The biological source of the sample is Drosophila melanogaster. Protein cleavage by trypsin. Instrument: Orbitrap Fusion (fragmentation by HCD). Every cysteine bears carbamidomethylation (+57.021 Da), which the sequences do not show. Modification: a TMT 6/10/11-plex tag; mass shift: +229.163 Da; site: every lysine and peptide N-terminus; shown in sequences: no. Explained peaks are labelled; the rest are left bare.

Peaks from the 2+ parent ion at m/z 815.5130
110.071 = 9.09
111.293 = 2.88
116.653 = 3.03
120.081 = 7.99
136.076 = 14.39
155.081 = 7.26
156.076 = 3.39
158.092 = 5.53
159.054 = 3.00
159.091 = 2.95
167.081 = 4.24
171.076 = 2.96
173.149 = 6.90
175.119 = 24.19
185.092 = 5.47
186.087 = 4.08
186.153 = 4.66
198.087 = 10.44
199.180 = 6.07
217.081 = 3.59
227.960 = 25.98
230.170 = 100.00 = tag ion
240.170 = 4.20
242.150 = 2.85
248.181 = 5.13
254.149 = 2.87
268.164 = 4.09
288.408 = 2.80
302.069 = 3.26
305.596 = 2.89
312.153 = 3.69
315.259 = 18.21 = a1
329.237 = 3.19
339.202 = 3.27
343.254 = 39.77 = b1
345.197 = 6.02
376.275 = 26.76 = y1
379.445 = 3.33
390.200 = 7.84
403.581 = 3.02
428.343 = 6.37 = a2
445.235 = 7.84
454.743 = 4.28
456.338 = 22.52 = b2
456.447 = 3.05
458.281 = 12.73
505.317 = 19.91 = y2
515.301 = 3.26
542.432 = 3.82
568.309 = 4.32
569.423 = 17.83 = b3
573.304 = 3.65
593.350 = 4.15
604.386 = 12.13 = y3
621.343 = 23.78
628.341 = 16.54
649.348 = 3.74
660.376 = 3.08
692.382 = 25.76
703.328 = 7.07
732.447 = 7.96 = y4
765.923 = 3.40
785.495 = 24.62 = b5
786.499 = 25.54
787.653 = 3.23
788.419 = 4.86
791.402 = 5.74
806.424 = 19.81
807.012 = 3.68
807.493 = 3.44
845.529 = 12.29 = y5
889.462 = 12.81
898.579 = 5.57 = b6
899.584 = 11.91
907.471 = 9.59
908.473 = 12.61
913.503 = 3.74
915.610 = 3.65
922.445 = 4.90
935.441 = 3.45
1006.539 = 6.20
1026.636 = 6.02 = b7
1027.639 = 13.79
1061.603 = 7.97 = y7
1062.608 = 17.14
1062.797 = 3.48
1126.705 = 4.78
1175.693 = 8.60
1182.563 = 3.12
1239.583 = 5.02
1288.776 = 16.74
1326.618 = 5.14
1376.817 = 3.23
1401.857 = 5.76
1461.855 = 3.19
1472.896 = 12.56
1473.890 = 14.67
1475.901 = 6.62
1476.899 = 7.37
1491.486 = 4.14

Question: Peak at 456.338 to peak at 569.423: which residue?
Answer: The gap equals 113.085 and corresponds to leucine or isoleucine (L/I), which has a residue mass of 113.084.

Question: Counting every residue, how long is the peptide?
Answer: Peptide length = 10 residues.

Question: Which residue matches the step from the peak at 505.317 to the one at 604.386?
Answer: The residue mass of valine (V) is 99.068, which matches the gap of 99.069.

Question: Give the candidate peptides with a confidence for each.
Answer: ILITDLQVEK
Confidence: very high, 99%

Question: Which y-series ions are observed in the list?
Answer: y1, y2, y3, y4, y5 and y7.

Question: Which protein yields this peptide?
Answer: Unc-112-related protein (Fit1, Q9VZI3), residues 13 to 22.